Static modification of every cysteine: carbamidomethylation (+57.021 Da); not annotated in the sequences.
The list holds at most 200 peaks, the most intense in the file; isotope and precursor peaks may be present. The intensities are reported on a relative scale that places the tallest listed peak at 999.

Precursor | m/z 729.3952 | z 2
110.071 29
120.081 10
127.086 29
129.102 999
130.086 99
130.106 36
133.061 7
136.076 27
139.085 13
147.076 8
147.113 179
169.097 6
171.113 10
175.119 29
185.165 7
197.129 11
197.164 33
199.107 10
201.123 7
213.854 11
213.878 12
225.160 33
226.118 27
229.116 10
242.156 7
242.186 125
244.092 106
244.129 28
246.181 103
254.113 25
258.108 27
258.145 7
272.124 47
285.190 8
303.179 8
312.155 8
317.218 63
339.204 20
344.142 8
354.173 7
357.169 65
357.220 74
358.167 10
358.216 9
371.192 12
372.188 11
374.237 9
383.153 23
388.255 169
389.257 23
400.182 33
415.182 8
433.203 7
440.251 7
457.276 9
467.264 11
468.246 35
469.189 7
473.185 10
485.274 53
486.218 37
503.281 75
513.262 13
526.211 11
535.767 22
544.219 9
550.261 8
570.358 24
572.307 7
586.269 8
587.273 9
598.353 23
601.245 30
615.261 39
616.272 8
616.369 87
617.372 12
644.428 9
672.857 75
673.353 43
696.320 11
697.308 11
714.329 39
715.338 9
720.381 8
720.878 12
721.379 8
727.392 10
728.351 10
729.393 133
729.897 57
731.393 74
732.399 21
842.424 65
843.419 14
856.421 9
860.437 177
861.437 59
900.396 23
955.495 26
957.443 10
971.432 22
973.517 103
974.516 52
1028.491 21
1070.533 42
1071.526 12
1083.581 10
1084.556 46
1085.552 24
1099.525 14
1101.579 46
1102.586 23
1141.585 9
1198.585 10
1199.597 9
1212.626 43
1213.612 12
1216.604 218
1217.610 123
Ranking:
- LKDQIEDIDAAVK (confidence 99%)
Mods: none | Elemental formula: C63H108N16O23 | Precursor mass error: -1.0 ppm | Share of listed intensity explained: 80% | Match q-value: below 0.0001 | Protein's organism: Dreissena polymorpha | Residues the ladder does not order: none
Peak identities: 129.102 = y1-H2O, 1216.604 = y11, 147.113 = y1, 860.437 = y8, 388.255 = y4, 729.393 = precursor 2+, 242.186 = b2, 1217.610 = y11 M+1, 244.092 = internal-DQ, 246.181 = y2, 973.517 = y9, 130.086 = y1-NH3, 616.369 = y6, 672.857 = y12 2+, 503.281 = y5, 731.393 = y7, 842.424 = b7, 317.218 = y3, 861.437 = y8 M+1, 729.897 = precursor 2+ M+1, 485.274 = b4, 974.516 = y9 M+1, 1101.579 = y10, 1084.556 = y10-NH3, 673.353 = y12 2+ M+1, 1212.626 = b11, 1070.533 = b9, 486.218 = internal-DQIE, 130.106 = y1-H2O M+1, 468.246 = b4-NH3, 225.160 = b2-NH3, 244.129 = internal-KD, 258.108 = internal-DAA, 955.495 = b8, 570.358 = a5, 1085.552 = y10-NH3 M+1, 598.353 = b5, 389.257 = y4 M+1, 1102.586 = y10 M+1, 535.767 = b9 2+, 732.399 = y7 M+1, 339.204 = b3-H2O, 720.878 = precursor-NH3 2+, 371.192 = internal-QIE, 617.372 = y6 M+1, 372.188 = internal-KDQ, 467.264 = b4-H2O, 229.116 = internal-DI, 473.185 = internal-EDID, 1083.581 = y10-H2O, 171.113 = internal-AV, 1198.585 = y11-H2O, 727.392 = b6, 457.276 = a4, 1199.597 = y11-H2O M+1, 1141.585 = b10, 415.182 = internal-DIDA, 720.381 = precursor-H2O 2+, 721.379 = precursor-NH3 2+ M+1, 201.123 = internal-DI-CO

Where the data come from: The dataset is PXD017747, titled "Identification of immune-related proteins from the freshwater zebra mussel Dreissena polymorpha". Organism of origin: Dreissena polymorpha. The study looks for immune proteins of the zebra mussel Dreissena polymorpha by exposing pooled hemolymph ex vivo for 4 h to the protozoan Cryptosporidium parvum or to RNA poly I:C (a virus mimic), against unexposed controls. Hemocytes and plasma were analysed separately by label-free shotgun proteomics, with five replicates per condition and compartment. Proteins were cut into peptides with trypsin. The spectra were recorded on Q Exactive HF.